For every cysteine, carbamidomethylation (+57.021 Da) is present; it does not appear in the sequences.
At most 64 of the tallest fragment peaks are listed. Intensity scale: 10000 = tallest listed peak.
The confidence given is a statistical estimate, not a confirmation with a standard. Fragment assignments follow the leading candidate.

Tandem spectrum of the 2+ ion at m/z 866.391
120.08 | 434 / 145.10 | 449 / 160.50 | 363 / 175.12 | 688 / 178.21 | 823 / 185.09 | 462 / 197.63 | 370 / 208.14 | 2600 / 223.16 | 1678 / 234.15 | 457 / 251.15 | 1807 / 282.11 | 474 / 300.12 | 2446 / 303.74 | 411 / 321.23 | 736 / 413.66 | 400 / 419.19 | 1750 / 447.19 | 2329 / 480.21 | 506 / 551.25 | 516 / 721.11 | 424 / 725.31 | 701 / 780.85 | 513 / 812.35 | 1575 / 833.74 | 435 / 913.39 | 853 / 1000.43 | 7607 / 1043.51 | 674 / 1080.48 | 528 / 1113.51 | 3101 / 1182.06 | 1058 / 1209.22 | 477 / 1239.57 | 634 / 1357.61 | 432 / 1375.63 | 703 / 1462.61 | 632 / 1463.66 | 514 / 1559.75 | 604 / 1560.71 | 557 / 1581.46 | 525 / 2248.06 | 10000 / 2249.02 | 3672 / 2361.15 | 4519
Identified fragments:
mz,ion
234.15,y2
480.21,y4
551.25,y5
725.31,y7
812.35,y8
913.39,y9
1000.43,y10
1113.51,y11
1375.63,y13
1462.61,y14
1357.61,y13-H2O
145.10,a2
282.11,int(PSD-H2O)
300.12,int(PSD)
447.19,int(PSDF)
120.08,imm. F
Match: ATPSDFISTSSSAMDSK [0.99]
Mods: none
Bonds covered: 10 of 16
Order taken from the database: A1-P3, D5-F6, M14-D15, S16-K17

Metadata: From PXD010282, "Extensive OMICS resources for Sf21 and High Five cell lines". The study's record names Spodoptera frugiperda and Trichoplusia ni. Sample conditions: strain: High Five; material: cells; extract: tryptic peptides, high pH reversed-phase prefractionated; method: MaxQuant Andromeda peak list, HCD FTMS. Digestion: trypsin. Processing: isotope clusters collapsed and converted to charge 1; other peaks left as measured.